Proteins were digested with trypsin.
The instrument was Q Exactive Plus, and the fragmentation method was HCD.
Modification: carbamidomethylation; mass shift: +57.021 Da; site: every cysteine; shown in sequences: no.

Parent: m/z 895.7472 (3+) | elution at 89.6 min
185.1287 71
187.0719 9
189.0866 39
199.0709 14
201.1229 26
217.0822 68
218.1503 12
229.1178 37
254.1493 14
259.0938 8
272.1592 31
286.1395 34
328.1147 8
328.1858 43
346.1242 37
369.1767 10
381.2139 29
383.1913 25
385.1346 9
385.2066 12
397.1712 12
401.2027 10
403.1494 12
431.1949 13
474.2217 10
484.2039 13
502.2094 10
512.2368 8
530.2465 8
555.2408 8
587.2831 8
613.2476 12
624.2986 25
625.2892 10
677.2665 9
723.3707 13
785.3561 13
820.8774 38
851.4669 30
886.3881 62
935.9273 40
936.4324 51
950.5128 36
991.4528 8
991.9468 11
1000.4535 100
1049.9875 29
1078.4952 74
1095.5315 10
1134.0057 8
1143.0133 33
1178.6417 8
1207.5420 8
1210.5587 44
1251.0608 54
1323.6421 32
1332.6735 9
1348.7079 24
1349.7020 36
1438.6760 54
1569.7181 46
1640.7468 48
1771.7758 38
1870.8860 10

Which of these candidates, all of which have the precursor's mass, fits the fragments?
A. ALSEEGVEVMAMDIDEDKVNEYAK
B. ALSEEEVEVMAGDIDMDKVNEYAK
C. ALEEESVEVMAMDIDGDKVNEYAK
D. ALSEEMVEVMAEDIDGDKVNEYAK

A, that is, ALSEEGVEVMAMDIDEDKVNEYAK. Series b and y, matched ions: 26 for A, 13 for B, 7 for C and 13 for D.

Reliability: very high
Fragment assignments:
218.1503	y_2
381.2139	y_3
624.2986	y_5
723.3707	y_6
851.4669	y_7
1095.5315	y_9
1210.5587	y_10
1323.6421	y_11
1438.6760	y_12
1569.7181	y_13
785.3561	y_13++
1640.7468	y_14
820.8774	y_14++
1771.7758	y_15
886.3881	y_15++
935.9273	y_16++
1000.4535	y_17++
1049.9875	y_18++
1078.4952	y_19++
1143.0133	y_20++
1207.5420	y_21++
1251.0608	y_22++
185.1287	b_2
272.1592	b_3
401.2027	b_4
530.2465	b_5
201.1229	y_2-NH3
991.4528	y_17-H2O++
991.9468	y_17-NH3++
1134.0057	y_20-H2O++
254.1493	b_3-H2O
383.1913	b_4-H2O
512.2368	b_5-H2O
187.0719	internal EG
189.0866	internal SE-CO
199.0709	internal SE-H2O
217.0822	internal SE
229.1178	internal VE
259.0938	internal EE
286.1395	internal EGV
328.1147	internal SEE-H2O
328.1858	internal VEV
346.1242	internal SEE
385.2066	internal GVEV
403.1494	internal SEEG
431.1949	internal EVMA
936.4324	y_16++ isotope